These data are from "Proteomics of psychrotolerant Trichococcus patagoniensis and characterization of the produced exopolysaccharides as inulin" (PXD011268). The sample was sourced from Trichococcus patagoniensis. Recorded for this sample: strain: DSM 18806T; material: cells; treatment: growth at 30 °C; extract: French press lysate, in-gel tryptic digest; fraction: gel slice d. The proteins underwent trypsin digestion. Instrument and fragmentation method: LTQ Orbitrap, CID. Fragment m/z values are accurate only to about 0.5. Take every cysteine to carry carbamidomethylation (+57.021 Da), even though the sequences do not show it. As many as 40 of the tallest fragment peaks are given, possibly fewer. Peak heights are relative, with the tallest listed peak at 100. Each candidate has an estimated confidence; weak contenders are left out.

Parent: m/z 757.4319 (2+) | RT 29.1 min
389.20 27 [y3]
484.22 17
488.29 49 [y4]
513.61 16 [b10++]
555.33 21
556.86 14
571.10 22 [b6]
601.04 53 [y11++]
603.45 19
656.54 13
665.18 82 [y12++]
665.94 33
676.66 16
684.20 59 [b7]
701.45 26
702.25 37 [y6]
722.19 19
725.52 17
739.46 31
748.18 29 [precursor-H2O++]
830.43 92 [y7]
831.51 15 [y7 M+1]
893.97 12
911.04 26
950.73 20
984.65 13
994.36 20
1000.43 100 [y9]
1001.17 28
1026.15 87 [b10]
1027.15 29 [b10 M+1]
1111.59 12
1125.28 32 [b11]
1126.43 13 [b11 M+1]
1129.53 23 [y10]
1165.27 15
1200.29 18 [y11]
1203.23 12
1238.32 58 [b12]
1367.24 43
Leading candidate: ALEAEGIKVDVIEK, almost certain
Precursor mass error: +6.2 ppm | Bonds covered: 10 of 13 | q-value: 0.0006 | Protein match: carbamoyl-phosphate synthase (glutamine-hydrolyzing) (C8U37_1349, A0A2T5I7R2) | Protein positions: 191-204 | Organism: Trichococcus patagoniensis | Stretches of unproven order: A1-L2, V9-D10, E13-K14